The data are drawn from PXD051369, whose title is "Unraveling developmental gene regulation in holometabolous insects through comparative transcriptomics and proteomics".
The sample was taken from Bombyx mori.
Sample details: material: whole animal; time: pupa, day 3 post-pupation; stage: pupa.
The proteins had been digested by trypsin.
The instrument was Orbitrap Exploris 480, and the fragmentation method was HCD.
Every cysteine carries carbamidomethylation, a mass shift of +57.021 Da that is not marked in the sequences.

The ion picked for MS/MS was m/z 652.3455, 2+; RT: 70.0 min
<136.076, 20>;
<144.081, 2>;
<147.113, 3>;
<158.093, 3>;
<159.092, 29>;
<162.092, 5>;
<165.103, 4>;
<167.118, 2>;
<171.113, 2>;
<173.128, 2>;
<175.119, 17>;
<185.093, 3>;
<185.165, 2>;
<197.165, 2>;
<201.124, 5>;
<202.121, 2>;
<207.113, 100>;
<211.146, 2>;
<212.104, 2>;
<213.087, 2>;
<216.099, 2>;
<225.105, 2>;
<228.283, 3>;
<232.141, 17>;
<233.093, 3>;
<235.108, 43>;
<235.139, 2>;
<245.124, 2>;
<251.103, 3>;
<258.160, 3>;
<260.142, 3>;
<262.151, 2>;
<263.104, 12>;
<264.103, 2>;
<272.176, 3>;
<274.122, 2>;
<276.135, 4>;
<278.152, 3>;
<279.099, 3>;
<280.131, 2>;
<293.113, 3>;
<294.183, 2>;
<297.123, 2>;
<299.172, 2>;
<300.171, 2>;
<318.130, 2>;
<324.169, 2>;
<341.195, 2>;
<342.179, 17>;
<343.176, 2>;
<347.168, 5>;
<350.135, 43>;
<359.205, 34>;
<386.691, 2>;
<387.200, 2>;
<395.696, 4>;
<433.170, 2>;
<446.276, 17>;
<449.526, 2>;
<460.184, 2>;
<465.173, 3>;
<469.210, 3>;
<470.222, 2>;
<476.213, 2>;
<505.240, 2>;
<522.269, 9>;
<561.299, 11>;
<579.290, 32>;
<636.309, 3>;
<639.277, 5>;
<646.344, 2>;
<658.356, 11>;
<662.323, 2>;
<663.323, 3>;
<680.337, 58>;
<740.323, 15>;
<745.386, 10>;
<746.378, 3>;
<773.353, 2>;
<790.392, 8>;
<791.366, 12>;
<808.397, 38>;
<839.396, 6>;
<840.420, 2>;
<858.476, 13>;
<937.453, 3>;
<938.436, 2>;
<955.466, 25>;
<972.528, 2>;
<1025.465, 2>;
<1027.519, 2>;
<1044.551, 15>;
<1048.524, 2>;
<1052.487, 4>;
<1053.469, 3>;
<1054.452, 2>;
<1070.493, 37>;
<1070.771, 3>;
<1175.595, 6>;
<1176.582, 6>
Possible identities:
- KMWLSPN[+0.9840]GTIR [almost certain, 99%]
Molecular formula: C58H94N16O16S
Calculated mass: 1302.6754 Da
Error: +0.8 ppm
Bond coverage: 8 of 10
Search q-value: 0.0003
Precursor neutral mass: 1302.676 Da
Order not shown by the fragments: G8-I10
What each peak is: {"158.093": "y1-17", "159.092": "imm(W)", "175.119": "y1", "260.142": "b2", "446.276": "y4", "561.299": "y5", "579.290": "y10-18^2", "646.344": "b5", "658.356": "y6", "745.386": "y7", "840.420": "b7-18", "858.476": "y8", "1027.519": "y9-17", "1044.551": "y9", "1175.595": "y10"}